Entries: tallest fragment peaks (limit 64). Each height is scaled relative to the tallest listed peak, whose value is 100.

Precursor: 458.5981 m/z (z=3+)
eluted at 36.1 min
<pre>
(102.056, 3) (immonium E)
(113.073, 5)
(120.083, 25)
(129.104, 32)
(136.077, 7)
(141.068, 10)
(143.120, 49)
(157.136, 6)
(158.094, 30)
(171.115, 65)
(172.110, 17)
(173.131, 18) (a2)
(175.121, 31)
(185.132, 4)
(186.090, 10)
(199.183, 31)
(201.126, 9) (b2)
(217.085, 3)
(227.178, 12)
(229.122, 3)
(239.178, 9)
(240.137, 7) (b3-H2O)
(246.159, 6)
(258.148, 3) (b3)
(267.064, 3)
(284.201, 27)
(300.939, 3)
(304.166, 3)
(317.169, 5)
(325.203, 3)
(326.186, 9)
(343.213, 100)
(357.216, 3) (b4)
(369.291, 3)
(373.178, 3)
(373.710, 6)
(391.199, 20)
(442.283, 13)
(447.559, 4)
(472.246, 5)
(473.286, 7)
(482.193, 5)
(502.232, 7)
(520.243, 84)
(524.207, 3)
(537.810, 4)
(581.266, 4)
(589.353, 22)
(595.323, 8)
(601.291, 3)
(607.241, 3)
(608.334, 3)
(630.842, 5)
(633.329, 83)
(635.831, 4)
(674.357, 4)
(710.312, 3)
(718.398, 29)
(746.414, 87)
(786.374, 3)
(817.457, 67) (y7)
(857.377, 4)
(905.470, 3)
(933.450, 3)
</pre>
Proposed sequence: TVGVISEDKIQGK (fairly high)
Chemical formula: C59H104N16O21; Calculated monoisotopic mass: 1372.7562 Da; Error: +11.8 ppm; Share of listed intensity explained: 10%; From protein: Aldehyde-alcohol dehydrogenase (adhE, A0AB35G039); Position in protein: 106-118; Neutral mass: 1372.772 Da

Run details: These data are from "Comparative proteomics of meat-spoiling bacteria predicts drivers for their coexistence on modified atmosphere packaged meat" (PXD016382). The sample: material: bacterial cells; medium: meat simulation medium; time: exponential growth phase. The protease used was trypsin. Setup: Q Exactive HF-X, HCD.